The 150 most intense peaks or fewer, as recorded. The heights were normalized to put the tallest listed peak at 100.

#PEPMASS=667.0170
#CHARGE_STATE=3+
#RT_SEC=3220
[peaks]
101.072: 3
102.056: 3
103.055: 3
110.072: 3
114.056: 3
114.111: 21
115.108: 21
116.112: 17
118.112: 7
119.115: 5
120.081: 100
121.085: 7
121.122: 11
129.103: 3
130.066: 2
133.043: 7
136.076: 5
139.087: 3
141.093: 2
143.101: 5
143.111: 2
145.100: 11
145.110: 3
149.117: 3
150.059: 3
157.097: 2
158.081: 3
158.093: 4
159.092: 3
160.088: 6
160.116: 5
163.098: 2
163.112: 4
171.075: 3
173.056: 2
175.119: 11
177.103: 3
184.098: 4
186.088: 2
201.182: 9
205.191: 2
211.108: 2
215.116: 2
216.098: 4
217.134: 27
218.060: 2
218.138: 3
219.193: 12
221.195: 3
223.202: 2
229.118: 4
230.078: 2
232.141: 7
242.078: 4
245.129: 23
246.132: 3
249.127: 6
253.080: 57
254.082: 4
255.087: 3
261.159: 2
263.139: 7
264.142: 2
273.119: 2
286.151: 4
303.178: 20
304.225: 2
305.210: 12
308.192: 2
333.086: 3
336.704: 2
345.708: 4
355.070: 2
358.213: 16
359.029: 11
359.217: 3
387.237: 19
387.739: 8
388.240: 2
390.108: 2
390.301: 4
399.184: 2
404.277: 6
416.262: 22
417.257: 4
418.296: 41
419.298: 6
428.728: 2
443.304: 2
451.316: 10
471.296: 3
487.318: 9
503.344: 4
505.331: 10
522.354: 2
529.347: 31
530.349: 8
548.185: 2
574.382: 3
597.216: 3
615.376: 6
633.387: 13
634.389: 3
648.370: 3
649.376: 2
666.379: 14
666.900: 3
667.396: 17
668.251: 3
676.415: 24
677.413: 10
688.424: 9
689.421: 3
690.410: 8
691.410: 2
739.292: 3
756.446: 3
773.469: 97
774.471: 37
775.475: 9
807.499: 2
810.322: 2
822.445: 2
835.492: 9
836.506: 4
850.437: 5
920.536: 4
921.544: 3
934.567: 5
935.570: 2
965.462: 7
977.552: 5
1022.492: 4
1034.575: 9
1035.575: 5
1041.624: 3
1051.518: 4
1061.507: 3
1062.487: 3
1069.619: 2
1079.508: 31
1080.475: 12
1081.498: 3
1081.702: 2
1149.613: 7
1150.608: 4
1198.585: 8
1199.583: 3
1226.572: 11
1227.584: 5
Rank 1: [+304.2054]-LSQGC[+57.0215]DGGFPFLIAGR (99%)
Mods: an iTRAQ 8-plex tag on the N-terminus and carbamidomethylation on C5
Calculated mass: 1998.0300 Da
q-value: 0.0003
From protein: Dipeptidyl peptidase 1 (C7M84_009096, A0A423T7S3)
Protein positions: 224-239
Taxon: Penaeus vannamei
Explained peaks:
101.072 → immonium Q
114.111 → tag reporter
115.108 → tag reporter
116.112 → tag reporter
118.112 → tag reporter
119.115 → tag reporter
121.122 → tag reporter
133.043 → immonium C(cam)
158.093 → y1-NH3
173.056 → int DG
175.119 → y1
186.088 → int QG
215.116 → y2-NH3
216.098 → int SQ
217.134 → int FP-CO
218.060 → int GC[+57.0215]
218.138 → int FP-CO isotope
230.078 → int DGG
232.141 → y2
245.129 → int FP
246.132 → int FP isotope
261.159 → int FL
273.119 → int SQG
286.151 → y3-NH3
303.178 → y3
333.086 → int GC[+57.0215]D
358.213 → int PFL
359.217 → int PFL isotope
387.237 → y7++
387.739 → y7++ isotope
388.240 → y7++ 2nd isotope
390.108 → int GC[+57.0215]DG
390.301 → a1
416.262 → y4
418.296 → b1
419.298 → b1 isotope
471.296 → int PFLI
487.318 → b2-H2O
505.331 → b2
529.347 → y5
530.349 → y5 isotope
615.376 → b3-H2O
633.387 → b3
634.389 → b3 isotope
676.415 → y6
677.413 → y6 isotope
690.410 → b4
691.410 → b4 isotope
756.446 → y7-NH3
773.469 → y7
774.471 → y7 isotope
775.475 → y7 2nd isotope
822.445 → a5
850.437 → b5
920.536 → y8
921.544 → y8 isotope
965.462 → b6
977.552 → y9
1022.492 → b7
1034.575 → y10
1035.575 → y10 isotope
1051.518 → a8
1061.507 → b8-H2O
1062.487 → b8-NH3
1079.508 → b8
1149.613 → y11
1150.608 → y11 isotope
1198.585 → a9
1199.583 → a9 isotope
1226.572 → b9
1227.584 → b9 isotope

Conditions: The analysed material came from Penaeus vannamei. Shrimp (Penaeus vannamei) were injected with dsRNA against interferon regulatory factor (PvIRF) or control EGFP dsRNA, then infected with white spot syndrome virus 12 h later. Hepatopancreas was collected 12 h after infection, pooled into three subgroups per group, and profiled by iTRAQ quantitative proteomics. Conditions of this sample: material: hepatopancreas; treatment: white spot syndrome virus infection; time: 12 h post infection. enzyme=trypsin. The measurements were made on Q Exactive HF.